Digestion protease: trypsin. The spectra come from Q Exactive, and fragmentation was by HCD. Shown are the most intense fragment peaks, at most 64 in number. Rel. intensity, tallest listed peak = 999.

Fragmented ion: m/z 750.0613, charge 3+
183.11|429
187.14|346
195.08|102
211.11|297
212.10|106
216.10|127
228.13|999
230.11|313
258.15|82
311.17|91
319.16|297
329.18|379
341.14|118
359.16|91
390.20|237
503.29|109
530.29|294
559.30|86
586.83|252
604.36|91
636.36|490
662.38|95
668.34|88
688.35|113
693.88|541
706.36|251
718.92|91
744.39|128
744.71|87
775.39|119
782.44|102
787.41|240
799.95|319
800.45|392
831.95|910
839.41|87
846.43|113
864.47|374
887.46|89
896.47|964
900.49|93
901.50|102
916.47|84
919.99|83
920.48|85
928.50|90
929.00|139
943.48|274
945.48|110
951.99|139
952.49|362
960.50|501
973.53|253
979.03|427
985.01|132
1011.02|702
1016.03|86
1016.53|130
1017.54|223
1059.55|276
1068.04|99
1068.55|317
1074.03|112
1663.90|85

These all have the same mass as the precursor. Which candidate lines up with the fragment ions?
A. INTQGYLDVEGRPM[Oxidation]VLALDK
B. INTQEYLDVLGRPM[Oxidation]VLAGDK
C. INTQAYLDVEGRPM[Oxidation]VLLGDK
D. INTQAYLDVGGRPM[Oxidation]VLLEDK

(B)
Matched fragment ions of the b and y series: 6 for A, 16 for B, 7 for C and 6 for D.

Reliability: 99%
Ions assigned: b2-NH3 = 211.11; int. TQ-H2O = 212.10; int. NT = 216.10; b2 = 228.13; int. TQ = 230.11; b3-H2O = 311.17; y3 = 319.16; b3 = 329.18; int. TQE-H2O = 341.14; int. TQE = 359.16; y4 = 390.20; y5 = 503.29; y10 2+ = 530.29; y11 2+ = 586.83; y12-CH4SO 2+ = 604.36; y12 2+ = 636.36; y13 2+ = 693.88; precursor-NH3 3+ = 744.39; y8-CH4SO = 782.44; y15-CH4SO 2+ = 799.95; y15-CH4SO 2+ isotope = 800.45; y15 2+ = 831.95; y8 = 846.43; y16-CH4SO 2+ = 864.47; y16-H2O 2+ = 887.46; y16 2+ = 896.47; y17-CH4SO 2+ = 928.50; y17-CH4SO 2+ isotope = 929.00; y17-NH3 2+ = 951.99; y17 2+ = 960.50; b18-H2O 2+ = 985.01; y18 2+ = 1011.02; y10 = 1059.55; y19 2+ = 1068.04